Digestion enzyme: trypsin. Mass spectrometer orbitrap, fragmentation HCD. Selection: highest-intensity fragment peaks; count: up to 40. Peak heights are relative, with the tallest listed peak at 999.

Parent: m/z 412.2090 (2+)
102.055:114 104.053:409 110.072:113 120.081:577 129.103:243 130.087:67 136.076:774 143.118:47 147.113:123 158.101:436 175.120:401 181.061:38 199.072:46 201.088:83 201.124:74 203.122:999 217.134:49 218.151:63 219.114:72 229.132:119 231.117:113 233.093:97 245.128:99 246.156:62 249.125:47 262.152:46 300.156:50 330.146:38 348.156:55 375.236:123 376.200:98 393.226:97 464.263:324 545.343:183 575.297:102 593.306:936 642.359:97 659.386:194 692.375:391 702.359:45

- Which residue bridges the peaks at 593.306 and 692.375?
  A residue mass of 99.068, that of valine (V), matches the observed gap of 99.069.

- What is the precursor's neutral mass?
  Taking the proton mass 1.00728 off the m/z and then multiplying by 2 gives 822.403 Da.

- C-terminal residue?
  The residue is arginine (R).

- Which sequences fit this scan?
  1. MVEAFAR (prob. 99%)

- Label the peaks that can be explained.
  y_1 175.120 | y_2 246.156 | y_3 393.226 | y_4 464.263 | y_5 593.306 | y_6 692.375 | b_2 231.117 | y_2-17 229.132 | y_3-17 376.200 | y_5-18 575.297 | a_2 203.122 | int EA 201.088 | int AF 219.114 | int VEA 300.156 | int EAF-18 330.146 | int EAF 348.156 | imm(E) 102.055 | imm(M) 104.053 | imm(F) 120.081

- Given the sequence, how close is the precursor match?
  The error is -2.9 ppm, given a calculated m/z of 412.2102.

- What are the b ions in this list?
  b2.